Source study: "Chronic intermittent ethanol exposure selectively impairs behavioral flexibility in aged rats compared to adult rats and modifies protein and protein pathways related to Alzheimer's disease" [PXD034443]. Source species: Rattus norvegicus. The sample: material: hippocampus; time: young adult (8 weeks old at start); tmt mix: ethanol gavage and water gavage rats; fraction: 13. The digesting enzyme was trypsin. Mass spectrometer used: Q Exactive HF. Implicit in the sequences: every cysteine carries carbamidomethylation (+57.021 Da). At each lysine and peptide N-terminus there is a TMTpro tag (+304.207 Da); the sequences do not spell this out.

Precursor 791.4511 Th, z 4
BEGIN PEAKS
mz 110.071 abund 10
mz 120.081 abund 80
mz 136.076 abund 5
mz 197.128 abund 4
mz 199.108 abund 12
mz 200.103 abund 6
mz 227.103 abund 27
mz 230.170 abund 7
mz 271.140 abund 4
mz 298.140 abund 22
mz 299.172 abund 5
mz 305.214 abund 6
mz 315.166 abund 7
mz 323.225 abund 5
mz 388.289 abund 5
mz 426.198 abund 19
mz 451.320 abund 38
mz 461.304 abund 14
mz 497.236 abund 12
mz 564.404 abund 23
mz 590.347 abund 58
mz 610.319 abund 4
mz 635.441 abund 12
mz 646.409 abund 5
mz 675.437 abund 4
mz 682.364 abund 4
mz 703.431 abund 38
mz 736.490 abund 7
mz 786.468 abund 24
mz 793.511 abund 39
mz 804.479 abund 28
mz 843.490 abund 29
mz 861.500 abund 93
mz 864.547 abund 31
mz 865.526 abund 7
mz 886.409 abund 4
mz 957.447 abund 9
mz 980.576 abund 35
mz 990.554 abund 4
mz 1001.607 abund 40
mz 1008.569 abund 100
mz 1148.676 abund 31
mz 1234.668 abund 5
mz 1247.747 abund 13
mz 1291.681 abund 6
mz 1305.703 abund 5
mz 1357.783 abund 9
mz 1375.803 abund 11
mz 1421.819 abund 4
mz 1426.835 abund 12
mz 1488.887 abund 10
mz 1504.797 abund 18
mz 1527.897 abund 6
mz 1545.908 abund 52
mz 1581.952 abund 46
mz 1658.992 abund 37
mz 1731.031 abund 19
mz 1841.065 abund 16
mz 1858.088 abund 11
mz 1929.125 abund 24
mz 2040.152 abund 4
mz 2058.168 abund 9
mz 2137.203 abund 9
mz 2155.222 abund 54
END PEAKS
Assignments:
- 110.071: Imm-H
- 120.081: Imm-F
- 199.108: PE-CO internal
- 200.103: AQ internal
- 227.103: PE internal
- 271.140: AQA internal
- 298.140: PEA internal
- 299.172: GLQ internal
- 305.214: cleaved tag
- 426.198: PEAQ internal
- 451.320: y1
- 461.304: b2
- 497.236: PEAQA internal
- 564.404: y2
- 590.347: b3
- 610.319: PEAQAL internal
- 635.441: y3
- 675.437: a4
- 703.431: b4
- 736.490: y4
- 786.468: b5-H2O
- 793.511: y5
- 804.479: b5
- 843.490: b6-H2O
- 861.500: b6
- 864.547: y6
- 865.526: y14++
- 980.576: a7
- 990.554: b7-H2O
- 1001.607: y7
- 1008.569: b7
- 1148.676: y8
- 1234.668: b9
- 1247.747: y9
- 1291.681: b23-NH3++
- 1305.703: b10
- 1357.783: y10-H2O
- 1375.803: y10
- 1488.887: y11
- 1504.797: b12
- 1527.897: y12-H2O
- 1545.908: y12
- 1658.992: y13
- 1841.065: y15-NH3
- 1858.088: y15
- 1929.125: y16
- 2040.152: y17-H2O
- 2058.168: y17
- 2137.203: y18-H2O
- 2155.222: y18
Top candidate: GVEITGFPEAQALGLQVFHAGTALK
Reliability: confident, 99%
Elemental formula: C133[13C]14H234N32[15N]4O40
Calculated monoisotopic mass: 3161.7734 Da
Error: +0.6 ppm
Intensity explained: 90%
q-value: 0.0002
Protein's organism: Rattus norvegicus
Observed mass: 3161.775 Da
Residues the ladder does not order: G1-V2